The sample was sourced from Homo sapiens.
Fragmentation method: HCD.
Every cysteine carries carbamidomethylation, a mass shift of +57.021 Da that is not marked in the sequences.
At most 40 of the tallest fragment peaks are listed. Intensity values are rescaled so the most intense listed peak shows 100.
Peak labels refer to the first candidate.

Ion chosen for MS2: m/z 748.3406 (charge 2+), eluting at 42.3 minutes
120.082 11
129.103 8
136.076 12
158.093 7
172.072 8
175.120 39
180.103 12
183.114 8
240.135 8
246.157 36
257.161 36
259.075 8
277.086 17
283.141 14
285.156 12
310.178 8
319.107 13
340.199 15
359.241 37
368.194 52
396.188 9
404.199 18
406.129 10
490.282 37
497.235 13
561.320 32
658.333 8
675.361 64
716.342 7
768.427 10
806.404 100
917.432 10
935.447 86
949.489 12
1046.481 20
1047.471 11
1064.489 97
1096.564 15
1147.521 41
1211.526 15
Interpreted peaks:
- 175.120: y1
- 246.157: y2
- 359.241: y3
- 490.282: y4
- 561.320: y5
- 675.361: y6
- 806.404: y7
- 935.447: y8
- 1064.489: y9
- 1211.526: y10
- 172.072: b3
- 285.156: b4
- 158.093: y1-NH3
- 658.333: y6-NH3
- 917.432: y8-H2O
- 1046.481: y9-H2O
- 1047.471: y9-NH3
- 1147.521: y10-CH4SO
- 368.194: b5-CH4SO
- 497.235: b6-CH4SO
- 257.161: a4
- 716.342: parent-CH4SO++
- 259.075: internal M(+15.99)E-H2O
- 277.086: internal M(+15.99)E
- 406.129: internal M(+15.99)EE
Peptide matches:
* GGGLM(+15.99)EEMNAMLAR - 0.99
Molecular formula: C59H102N18O21S3 | Calculated monoisotopic mass: 1494.6629 Da | Bond coverage: 11 of 13 | Species: Homo sapiens | Measured neutral mass: 1494.667 Da | Residues whose order the peaks leave open: none